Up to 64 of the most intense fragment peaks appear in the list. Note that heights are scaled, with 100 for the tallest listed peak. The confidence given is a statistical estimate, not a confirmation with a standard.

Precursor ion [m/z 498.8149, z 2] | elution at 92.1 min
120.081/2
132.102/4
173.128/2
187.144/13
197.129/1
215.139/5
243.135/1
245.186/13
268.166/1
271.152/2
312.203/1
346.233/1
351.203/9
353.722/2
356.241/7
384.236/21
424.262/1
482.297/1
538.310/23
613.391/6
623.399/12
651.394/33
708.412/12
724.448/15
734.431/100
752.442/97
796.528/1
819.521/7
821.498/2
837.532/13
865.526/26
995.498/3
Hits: {"RNIPGITLL": "near certain"}
Modifications: none | Theoretical neutral mass: 995.6128 Da | Error: +2.5 ppm | Explained intensity: 90% | Bonds covered: 6 of 8 | Protein match: Large ribosomal subunit protein uL4 (RPL4, P36578) | Location: 222-230 | Observed mass: 995.615 Da | Order not fixed by the main ion series: R1-N2, P4-G5
Peak assignments: b7-H2O at 734.431; b7 at 752.442; b6 at 651.394; b8 at 865.526; b5 at 538.310; b3 at 384.236; a7 at 724.448; a8 at 837.532; y2 at 245.186; internal-IT-CO at 187.144; a6 at 623.399; a3 at 356.241; y6 at 613.391; internal-IT at 215.139; y1 at 132.102; b2 at 271.152; internal-PGITL at 482.297; internal-IT-H2O at 197.129; internal-IPG at 268.166; y3 at 346.233; b8-H2O^2 at 424.262

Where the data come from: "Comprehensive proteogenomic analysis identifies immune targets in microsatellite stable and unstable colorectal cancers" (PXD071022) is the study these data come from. The sample material stems from Homo sapiens. Conditions of this sample: material: primary tumor tissue (colon); clinical group: colorectal adenocarcinoma; extract: HLA class I peptides (W6/32 immunoprecipitation). Enzyme field: none; sample not digested. Source instrument: Orbitrap Ascend.